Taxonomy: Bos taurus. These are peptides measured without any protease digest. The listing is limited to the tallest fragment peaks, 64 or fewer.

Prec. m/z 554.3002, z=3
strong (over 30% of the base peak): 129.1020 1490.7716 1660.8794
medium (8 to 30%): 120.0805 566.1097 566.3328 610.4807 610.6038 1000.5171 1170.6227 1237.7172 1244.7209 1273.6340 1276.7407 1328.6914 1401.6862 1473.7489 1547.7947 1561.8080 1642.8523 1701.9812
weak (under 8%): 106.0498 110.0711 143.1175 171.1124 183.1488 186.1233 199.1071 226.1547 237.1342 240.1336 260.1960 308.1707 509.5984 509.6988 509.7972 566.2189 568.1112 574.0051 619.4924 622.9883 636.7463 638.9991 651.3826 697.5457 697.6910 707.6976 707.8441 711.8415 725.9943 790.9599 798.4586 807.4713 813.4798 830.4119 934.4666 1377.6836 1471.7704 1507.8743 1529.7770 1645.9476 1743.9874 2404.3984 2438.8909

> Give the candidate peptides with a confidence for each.
1. VAHYKKASDGLCQKL [firm]

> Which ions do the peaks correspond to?
| m/z | ion |
|---|---|
| 110.0711 | H immonium |
| 143.1175 | a2 |
| 171.1124 | b2 |
| 260.1960 | y2 |
| 308.1707 | b3 |
| 798.4586 | b7 |
| 934.4666 | y9 |
| 1000.5171 | b9 |
| 1170.6227 | b11 |
| 1273.6340 | b12 |
| 1401.6862 | b13 |
| 1473.7489 | y13-NH3 |
| 1490.7716 | y13 |
| 1529.7770 | b14 |
| 1561.8080 | y14 |
| 1660.8794 | prec |

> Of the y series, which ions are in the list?
y2, y9, y13 and y14.

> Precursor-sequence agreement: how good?
+1.3 ppm, based on a calculated m/z of 554.2995.

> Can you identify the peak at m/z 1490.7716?
The peak at m/z 1490.7716 is y13: the last 13 residues (HYKKASDGLCQKL), charge 1+.

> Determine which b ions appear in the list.
b2, b3, b7, b9, b11, b12, b13 and b14.